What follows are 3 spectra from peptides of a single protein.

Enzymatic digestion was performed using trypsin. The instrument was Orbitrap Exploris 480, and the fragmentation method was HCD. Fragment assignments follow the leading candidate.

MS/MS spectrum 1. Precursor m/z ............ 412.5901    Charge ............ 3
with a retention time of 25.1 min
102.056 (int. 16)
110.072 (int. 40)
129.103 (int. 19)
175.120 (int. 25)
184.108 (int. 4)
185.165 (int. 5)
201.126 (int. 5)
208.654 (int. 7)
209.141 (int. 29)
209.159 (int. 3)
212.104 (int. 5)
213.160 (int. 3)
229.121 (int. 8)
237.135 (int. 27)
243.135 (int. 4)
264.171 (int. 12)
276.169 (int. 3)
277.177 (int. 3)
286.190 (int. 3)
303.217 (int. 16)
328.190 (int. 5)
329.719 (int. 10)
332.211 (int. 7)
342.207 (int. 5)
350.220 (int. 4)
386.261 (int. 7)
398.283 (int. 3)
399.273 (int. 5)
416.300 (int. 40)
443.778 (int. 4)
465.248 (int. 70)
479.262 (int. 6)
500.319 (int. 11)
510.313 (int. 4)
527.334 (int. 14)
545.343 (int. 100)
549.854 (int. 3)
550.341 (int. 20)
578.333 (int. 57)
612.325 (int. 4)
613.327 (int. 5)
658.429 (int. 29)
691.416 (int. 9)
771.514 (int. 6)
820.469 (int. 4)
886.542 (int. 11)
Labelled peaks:
| m/z | ion |
|---|---|
| 102.056 | immonium E |
| 110.072 | immonium H |
| 175.120 | y_1 |
| 185.165 | internal VL-CO |
| 201.126 | internal LD-CO |
| 208.654 | y_3^2 |
| 209.141 | a_2 |
| 213.160 | internal VL |
| 229.121 | internal LD |
| 237.135 | b_2 |
| 243.135 | internal LE |
| 264.171 | y_4-H2O^2 |
| 286.190 | y_2-NH3 |
| 303.217 | y_2 |
| 328.190 | internal VLD |
| 329.719 | y_5^2 |
| 332.211 | b_3-H2O |
| 342.207 | internal LDL |
| 350.220 | b_3 |
| 386.261 | y_6^2 |
| 399.273 | y_3-NH3 |
| 416.300 | y_3 |
| 443.778 | y_7^2 |
| 465.248 | b_4 |
| 500.319 | y_8^2 |
| 527.334 | y_4-H2O |
| 545.343 | y_4 |
| 549.854 | y_9^2 |
| 550.341 | a_5 |
| 578.333 | b_5 |
| 658.429 | y_5 |
| 691.416 | b_6 |
| 771.514 | y_6 |
| 820.469 | b_7 |
| 886.542 | y_7 |
Suggested sequence: HVLDLLELKR
Confidence: high
Also possible: none found

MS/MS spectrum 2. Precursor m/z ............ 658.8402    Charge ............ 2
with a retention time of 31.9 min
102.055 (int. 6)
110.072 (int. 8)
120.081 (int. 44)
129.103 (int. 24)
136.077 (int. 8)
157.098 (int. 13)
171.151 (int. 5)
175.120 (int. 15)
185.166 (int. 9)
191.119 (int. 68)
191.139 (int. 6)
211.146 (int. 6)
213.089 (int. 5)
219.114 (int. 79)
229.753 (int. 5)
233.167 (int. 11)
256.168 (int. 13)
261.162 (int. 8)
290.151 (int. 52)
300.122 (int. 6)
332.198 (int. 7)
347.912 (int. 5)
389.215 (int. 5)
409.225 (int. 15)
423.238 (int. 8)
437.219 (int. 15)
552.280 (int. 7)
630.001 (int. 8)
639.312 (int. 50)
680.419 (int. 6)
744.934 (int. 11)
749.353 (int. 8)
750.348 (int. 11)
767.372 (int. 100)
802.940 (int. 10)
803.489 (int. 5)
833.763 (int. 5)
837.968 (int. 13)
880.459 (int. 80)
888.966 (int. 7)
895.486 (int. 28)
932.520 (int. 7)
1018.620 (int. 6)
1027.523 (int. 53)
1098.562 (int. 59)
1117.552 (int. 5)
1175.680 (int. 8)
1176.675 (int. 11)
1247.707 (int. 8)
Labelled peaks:
| m/z | ion |
|---|---|
| 102.055 | immonium E |
| 120.081 | immonium F |
| 175.120 | y_1 |
| 191.119 | a_2 |
| 219.114 | b_2 |
| 233.167 | internal FI-CO |
| 261.162 | internal FI |
| 290.151 | b_3 |
| 332.198 | internal AFI |
| 409.225 | a_4 |
| 423.238 | y_3 |
| 437.219 | b_4 |
| 552.280 | y_4 |
| 639.312 | y_5 |
| 749.353 | y_6-H2O |
| 750.348 | y_6-NH3 |
| 767.372 | y_6 |
| 880.459 | y_7 |
| 1027.523 | y_8 |
| 1098.562 | y_9 |
Suggested sequence: AFAFIQSETFR
Confidence: high
Also possible: none found

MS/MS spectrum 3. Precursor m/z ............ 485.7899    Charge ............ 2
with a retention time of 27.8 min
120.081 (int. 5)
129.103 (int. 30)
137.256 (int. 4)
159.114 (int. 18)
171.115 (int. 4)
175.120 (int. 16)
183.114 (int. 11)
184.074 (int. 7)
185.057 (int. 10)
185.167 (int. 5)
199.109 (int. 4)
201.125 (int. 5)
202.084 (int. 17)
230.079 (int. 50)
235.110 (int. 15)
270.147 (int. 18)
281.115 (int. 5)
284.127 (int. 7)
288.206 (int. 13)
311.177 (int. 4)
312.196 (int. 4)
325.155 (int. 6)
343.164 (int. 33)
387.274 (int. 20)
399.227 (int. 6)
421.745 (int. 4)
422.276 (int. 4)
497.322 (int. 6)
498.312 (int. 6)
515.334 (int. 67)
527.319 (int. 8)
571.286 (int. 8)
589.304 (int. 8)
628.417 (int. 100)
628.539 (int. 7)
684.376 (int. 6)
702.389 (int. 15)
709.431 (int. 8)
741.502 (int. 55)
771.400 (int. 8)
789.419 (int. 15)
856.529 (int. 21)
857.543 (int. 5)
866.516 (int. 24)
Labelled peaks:
| m/z | ion |
|---|---|
| 175.120 | y_1 |
| 202.084 | a_2 |
| 230.079 | b_2 |
| 288.206 | y_2 |
| 325.155 | b_3-H2O |
| 343.164 | b_3 |
| 387.274 | y_3 |
| 497.322 | y_4-H2O |
| 498.312 | y_4-NH3 |
| 515.334 | y_4 |
| 628.417 | y_5 |
| 741.502 | y_6 |
| 856.529 | y_7 |
Suggested sequence: NDLLQVIR
Confidence: high
Also possible: none found

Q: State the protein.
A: Damage-control phosphatase ARMT1-like metal-binding domain-containing protein (C3Y92_06435, A0A4P6HJ70, Solidesulfovibrio carbinolicus).

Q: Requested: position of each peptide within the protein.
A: AFAFIQSETFR (163-173), HVLDLLELKR (194-203), NDLLQVIR (323-330).

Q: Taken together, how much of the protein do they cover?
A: Coverage = 29/586 residues = 5%.